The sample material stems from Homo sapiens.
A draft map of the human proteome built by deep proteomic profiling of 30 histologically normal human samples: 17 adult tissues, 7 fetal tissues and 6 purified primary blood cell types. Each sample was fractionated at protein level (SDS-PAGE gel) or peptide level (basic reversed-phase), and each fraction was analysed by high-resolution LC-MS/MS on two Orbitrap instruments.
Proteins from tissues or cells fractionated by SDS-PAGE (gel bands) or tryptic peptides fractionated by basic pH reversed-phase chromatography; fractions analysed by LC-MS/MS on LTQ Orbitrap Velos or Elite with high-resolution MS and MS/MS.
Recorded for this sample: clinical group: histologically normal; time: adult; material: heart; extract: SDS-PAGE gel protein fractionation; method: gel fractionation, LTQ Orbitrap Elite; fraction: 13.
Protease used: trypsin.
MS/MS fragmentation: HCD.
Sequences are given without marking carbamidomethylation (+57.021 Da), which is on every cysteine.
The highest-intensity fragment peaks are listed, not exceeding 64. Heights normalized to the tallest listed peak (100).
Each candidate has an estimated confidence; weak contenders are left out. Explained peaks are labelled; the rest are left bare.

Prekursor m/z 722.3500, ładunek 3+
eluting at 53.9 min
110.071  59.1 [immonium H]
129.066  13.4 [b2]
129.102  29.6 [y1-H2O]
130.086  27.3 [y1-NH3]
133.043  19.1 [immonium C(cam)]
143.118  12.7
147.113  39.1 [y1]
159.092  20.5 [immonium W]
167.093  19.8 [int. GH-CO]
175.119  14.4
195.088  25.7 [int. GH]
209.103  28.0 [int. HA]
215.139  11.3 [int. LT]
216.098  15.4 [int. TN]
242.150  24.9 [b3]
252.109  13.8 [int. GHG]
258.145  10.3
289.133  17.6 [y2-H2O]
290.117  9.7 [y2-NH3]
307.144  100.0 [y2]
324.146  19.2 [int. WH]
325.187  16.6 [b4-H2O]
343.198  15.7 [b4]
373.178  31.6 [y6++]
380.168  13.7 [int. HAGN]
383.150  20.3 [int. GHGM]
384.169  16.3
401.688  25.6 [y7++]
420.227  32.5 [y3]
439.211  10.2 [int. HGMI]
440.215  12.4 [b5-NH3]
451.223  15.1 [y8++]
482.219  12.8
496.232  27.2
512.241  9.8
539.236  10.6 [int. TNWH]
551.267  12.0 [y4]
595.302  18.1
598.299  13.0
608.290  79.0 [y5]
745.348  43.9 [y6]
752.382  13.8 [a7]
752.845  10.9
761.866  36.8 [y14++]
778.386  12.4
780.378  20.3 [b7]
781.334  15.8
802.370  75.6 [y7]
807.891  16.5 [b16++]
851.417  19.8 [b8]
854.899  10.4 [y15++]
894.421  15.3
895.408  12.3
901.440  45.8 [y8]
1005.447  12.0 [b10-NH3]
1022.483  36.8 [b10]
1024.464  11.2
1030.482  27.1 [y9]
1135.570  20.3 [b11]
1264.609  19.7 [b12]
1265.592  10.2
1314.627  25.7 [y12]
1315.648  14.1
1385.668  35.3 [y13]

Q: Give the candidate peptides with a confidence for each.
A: AGLTNWHAGNIEVGHGMICK 0.99